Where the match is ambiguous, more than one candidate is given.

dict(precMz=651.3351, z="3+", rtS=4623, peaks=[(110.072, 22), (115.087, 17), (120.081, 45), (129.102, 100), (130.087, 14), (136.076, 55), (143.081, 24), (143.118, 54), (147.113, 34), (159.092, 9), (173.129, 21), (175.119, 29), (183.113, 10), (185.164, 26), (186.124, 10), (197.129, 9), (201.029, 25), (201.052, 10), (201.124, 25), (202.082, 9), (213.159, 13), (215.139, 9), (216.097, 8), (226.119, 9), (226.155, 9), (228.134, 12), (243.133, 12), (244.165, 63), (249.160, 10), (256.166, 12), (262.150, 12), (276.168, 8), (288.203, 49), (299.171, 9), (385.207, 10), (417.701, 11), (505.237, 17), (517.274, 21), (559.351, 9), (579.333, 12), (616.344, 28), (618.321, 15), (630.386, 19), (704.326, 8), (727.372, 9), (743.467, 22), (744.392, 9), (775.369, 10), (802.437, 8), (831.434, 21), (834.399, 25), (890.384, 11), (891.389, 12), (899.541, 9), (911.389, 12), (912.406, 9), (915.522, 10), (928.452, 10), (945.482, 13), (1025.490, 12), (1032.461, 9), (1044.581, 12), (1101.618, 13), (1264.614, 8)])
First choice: (cam)-IQNFKPVAYPQEEFGK
Reliability: 40%
Lower-ranked matches: n/a
Neutral mass: 1950.983 Da
Matched peaks: 147.11 [y_1], 834.40 [y_7], 417.70 [y_7(2+)], 1264.61 [y_11], 299.17 [b_2], 129.10 [y_1-H2O], 130.09 [y_1-NH3], 186.12 [y_2-H2O], 143.12 [a_1], 120.08 [immonium F], 136.08 [immonium Y]

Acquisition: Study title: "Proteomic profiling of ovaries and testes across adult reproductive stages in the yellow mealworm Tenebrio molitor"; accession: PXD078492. The sample was prepared from Tenebrio molitor. Sample conditions: material: ovary; time: 1 days post-eclosion. The proteins were cleaved with trypsin. MS/MS on Q Exactive HF, fragmentation by HCD.